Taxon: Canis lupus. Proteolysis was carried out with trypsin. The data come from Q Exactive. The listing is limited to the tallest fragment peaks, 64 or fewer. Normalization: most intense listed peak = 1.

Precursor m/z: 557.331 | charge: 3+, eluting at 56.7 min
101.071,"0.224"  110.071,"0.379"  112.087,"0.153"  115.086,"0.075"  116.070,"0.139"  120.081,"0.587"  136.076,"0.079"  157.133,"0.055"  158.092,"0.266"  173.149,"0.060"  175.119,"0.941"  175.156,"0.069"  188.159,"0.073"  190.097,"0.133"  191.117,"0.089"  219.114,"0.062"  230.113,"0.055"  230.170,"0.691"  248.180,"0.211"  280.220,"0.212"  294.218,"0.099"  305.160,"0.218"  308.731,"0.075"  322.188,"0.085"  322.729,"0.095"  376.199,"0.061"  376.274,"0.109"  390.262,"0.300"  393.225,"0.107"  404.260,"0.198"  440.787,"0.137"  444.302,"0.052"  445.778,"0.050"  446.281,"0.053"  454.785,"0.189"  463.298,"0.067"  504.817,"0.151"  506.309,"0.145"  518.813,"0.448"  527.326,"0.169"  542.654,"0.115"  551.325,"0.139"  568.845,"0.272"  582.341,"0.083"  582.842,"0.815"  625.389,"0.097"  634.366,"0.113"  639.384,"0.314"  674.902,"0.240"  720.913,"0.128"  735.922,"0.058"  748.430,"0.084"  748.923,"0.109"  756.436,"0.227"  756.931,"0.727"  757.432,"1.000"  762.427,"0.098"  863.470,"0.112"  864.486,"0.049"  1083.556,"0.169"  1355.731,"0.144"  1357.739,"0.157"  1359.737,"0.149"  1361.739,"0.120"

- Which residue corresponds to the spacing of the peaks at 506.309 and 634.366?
  That is a gap of 128.057, so it matches glutamine (Q) (residue mass 128.059).

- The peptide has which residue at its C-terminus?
  Arginine, R.

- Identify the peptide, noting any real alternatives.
  (tmt)-K(tmt)GYTQQLAFR (confident, 99%)

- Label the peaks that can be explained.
  101.071  Imm-Q
112.087  Imm-R-NH3
120.081  Imm-F
136.076  Imm-Y
158.092  y(1)-NH3
175.119  y(1)
191.117  internal AF-CO
219.114  internal AF
230.113  internal TQ
230.170  cleaved tag
294.218  b(1) 2+
305.160  y(2)-NH3
322.188  y(2)
322.729  b(2) 2+
376.199  y(3)-NH3
393.225  y(3)
404.260  b(3) 2+
445.778  b(4)-H2O 2+
446.281  b(4)-H2O 2+ isotope
454.785  b(4) 2+
506.309  y(4)
518.813  b(5) 2+
551.325  p-H2O 3+
582.842  b(6) 2+
634.366  y(5)
639.384  b(7) 2+
674.902  b(8) 2+
748.430  b(9) 2+
762.427  y(6)
863.470  y(7)
1083.556  y(9)

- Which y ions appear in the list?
  y1, y2, y3, y4, y5, y6, y7 and y9.

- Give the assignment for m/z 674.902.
  That's b(8) 2+ at m/z 674.902, in other words the first 8 residues (KGYTQQLA), charge 2+.

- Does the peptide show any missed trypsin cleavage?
  Missed after K1; count 1.

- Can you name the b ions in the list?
  b1, b2, b3, b4, b5, b6, b7, b8 and b9.